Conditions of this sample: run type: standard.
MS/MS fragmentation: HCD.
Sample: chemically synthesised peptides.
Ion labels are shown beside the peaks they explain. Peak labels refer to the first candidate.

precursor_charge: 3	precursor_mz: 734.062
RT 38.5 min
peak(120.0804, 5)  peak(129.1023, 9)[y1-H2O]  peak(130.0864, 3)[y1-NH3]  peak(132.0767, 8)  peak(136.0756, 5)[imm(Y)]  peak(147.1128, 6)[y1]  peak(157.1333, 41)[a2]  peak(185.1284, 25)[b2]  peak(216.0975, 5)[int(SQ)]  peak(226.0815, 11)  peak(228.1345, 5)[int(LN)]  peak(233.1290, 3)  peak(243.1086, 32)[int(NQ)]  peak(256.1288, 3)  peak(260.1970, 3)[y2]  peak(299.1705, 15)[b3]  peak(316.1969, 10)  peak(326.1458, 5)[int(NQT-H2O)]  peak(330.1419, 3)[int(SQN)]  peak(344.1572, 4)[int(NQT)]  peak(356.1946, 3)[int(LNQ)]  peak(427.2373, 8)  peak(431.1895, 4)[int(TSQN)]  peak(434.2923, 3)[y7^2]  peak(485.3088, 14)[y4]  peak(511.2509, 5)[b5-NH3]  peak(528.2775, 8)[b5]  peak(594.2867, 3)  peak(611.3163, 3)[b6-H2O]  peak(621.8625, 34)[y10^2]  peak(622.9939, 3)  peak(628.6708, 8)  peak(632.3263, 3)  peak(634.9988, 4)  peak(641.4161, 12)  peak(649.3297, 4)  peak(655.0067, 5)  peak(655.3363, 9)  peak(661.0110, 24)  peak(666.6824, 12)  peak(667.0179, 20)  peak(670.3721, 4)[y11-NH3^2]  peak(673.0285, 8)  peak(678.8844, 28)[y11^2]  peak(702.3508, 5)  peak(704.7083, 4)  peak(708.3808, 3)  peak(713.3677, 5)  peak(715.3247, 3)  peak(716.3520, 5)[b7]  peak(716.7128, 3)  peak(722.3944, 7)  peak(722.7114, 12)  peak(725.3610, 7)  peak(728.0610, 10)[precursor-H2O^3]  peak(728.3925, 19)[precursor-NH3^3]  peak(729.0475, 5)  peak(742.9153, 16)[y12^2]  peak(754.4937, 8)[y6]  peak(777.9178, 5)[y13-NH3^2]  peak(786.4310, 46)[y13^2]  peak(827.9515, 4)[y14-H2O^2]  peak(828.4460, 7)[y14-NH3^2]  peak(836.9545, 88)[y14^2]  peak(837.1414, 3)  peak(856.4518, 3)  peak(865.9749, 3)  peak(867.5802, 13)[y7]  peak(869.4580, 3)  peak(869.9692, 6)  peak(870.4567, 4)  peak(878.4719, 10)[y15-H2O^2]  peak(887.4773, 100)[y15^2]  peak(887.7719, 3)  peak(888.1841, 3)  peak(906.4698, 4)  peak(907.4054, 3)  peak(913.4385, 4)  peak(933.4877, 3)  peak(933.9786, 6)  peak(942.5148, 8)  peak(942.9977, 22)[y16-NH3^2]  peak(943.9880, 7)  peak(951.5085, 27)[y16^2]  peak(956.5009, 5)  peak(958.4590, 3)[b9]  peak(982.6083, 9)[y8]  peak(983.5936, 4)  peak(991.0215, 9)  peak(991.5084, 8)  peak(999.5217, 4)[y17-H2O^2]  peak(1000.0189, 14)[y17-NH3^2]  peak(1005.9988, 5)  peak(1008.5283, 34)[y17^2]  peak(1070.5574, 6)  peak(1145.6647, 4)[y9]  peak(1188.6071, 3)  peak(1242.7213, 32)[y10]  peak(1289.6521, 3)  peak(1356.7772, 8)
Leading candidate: ALNQTTSQNPYDLIRPQIK, probability 0.99
Monoisotopic mass: 2199.1648 Da | Intensity explained: 69% | Backbone bonds with an ion: 15 of 18